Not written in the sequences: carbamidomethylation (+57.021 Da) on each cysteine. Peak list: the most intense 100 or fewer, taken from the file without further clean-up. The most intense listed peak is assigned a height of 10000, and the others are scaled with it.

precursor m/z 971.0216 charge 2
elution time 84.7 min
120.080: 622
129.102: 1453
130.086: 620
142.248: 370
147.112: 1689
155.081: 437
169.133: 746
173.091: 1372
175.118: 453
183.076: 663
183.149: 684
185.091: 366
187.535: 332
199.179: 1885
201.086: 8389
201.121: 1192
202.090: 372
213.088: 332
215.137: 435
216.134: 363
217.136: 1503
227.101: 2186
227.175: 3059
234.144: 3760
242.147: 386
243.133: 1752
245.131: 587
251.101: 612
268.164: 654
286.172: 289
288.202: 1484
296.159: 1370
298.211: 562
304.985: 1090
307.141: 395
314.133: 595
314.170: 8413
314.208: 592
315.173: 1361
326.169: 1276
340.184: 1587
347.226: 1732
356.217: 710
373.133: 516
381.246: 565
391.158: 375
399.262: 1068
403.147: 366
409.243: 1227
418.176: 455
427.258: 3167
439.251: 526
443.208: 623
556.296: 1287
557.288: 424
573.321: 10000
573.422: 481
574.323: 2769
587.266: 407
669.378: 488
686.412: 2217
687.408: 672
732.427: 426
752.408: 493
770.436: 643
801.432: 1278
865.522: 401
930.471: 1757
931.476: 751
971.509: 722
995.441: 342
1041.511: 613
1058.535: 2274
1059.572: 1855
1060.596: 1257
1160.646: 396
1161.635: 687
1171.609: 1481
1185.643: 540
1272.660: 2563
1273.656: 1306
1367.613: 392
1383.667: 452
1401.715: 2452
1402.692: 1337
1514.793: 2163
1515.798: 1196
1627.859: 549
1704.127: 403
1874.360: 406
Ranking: {"EAIILETLQEDLPEISK": 0.99}
Calculated mass: 1940.0354 Da | Matched intensity: 77% | Source protein: Nesprin-2 (Syne2, Q6ZWQ0) | Protein's organism: Mus musculus | Order not fixed by the main ion series: E1-A2, P13-E14
Assignments: 573.321 -> y5, 314.170 -> b3, 201.086 -> b2, 234.144 -> y2, 427.258 -> b4, 227.175 -> int(II), 574.323 -> y5 isotope, 1272.660 -> y11, 1401.715 -> y12, 1058.535 -> y9, 686.412 -> y6, 227.101 -> int(PE), 1514.793 -> y13, 199.179 -> int(II-CO), 930.471 -> y8, 243.133 -> int(LE), 347.226 -> y3, 147.112 -> y1, 340.184 -> int(LPE), 1171.609 -> y10, 129.102 -> y1-H2O, 173.091 -> a2, 296.159 -> b3-H2O, 315.173 -> b3 isotope, 1273.656 -> y11 isotope, 556.296 -> y5-NH3, 801.432 -> y7, 326.169 -> int(DLP), 409.243 -> b4-H2O, 1515.798 -> y13 isotope, 201.121 -> int(IS), 399.262 -> a4, 931.476 -> y8 isotope, 356.217 -> int(ILE), 183.076 -> b2-H2O, 770.436 -> b7, 130.086 -> y1-NH3, 1041.511 -> y9-NH3, 298.211 -> int(AII), 1627.859 -> y14, 373.133 -> int(QED), 752.408 -> b7-H2O, 669.378 -> b6, 215.137 -> int(TL), 242.147 -> int(LQ), 202.090 -> b2 isotope, 216.134 -> y2-H2O, 286.172 -> a3

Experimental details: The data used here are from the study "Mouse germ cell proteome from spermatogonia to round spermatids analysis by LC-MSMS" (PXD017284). The sample originates from Mus musculus. Sample details: material: male germ cells; fraction: fraction 1. The peptides result from digestion with trypsin. Spectra were recorded on Q Exactive HF using HCD fragmentation.